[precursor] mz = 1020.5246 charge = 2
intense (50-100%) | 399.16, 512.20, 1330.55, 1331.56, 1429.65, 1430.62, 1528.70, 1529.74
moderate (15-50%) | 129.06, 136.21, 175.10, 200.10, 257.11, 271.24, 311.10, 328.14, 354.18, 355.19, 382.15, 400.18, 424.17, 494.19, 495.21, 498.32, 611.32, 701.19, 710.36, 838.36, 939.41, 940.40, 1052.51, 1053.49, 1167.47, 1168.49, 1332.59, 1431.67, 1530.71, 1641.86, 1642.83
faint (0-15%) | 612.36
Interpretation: GAQAAIVVYDITNTETFAR (prob. 99%)
Monoisotopic mass: 2039.0324 Da
Mass error: +1.1 ppm
Explained intensity: 82%
Backbone bonds with an ion: 12 of 18
Taxon: Xenopus laevis
Measured neutral mass: 2039.035 Da
Order taken from the database: G1-A2, N13-A18
Peak assignments: 129.06 -> b2, 136.21 -> immonium Y, 175.10 -> y1, 257.11 -> b3, 311.10 -> b4-NH3, 328.14 -> b4, 382.15 -> b5-NH3, 399.16 -> b5, 400.18 -> b5 isotope, 494.19 -> y4 or b6-H2O, 512.20 -> b6, 611.32 -> b7, 612.36 -> b7 isotope, 710.36 -> b8, 838.36 -> y7, 939.41 -> y8, 940.40 -> y8 isotope, 1052.51 -> y9, 1053.49 -> y9 isotope, 1167.47 -> y10, 1168.49 -> y10 isotope, 1330.55 -> y11, 1331.56 -> y11 isotope, 1429.65 -> y12, 1430.62 -> y12 isotope, 1528.70 -> y13, 1529.74 -> b15-NH3, 1530.71 -> b15-NH3 isotope, 1641.86 -> y14

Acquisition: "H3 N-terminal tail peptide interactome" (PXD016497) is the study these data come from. The sample material stems from Xenopus laevis. The proteins underwent trypsin digestion. The instrument was Orbitrap Fusion, and the fragmentation method was HCD. Low-resolution MS/MS; allow 0.5 m/z on fragment masses.